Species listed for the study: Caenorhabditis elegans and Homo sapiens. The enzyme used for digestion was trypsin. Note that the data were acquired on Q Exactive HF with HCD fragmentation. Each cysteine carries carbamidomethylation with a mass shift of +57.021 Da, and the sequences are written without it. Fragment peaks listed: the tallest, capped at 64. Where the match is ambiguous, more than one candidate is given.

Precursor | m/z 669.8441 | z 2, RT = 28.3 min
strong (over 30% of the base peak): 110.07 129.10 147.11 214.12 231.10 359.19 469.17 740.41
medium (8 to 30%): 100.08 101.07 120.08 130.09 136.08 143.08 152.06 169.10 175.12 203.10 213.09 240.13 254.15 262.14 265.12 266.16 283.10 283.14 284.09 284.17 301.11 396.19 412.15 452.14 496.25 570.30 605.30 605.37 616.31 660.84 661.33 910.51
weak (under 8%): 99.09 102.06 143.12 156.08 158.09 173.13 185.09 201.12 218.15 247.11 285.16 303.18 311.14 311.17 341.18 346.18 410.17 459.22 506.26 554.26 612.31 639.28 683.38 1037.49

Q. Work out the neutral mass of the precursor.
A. 1337.674 Da, calculated as (m/z − 1.00728) × 2.

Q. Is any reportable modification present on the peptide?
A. Negative.

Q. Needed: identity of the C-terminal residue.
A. It is lysine (K).

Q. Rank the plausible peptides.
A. QGDQGIGIGTQHK
Confidence: 99%
Alternatives: none

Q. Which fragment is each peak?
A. 147.11 (y1) | 740.41 (y7) | 129.10 (y1-H2O) | 110.07 (imm H) | 469.17 (b5-NH3) | 570.30 (y5) | 284.17 (y2) | 660.84 (p-H2O++) | 301.11 (b3) | 101.07 (a1) | 130.09 (y1-NH3) | 266.16 (y2-H2O) | 283.10 (b3-H2O) | 284.09 (b3-NH3) | 910.51 (y9) | 661.33 (p-NH3++) | 412.15 (b4-NH3) | 496.25 (y4-NH3) | 683.38 (y6) | 158.09 (a2) | 639.28 (b7-NH3)

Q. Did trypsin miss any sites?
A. None.

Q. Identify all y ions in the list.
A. y1, y2, y5, y6, y7 and y9.

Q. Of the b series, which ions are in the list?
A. b3.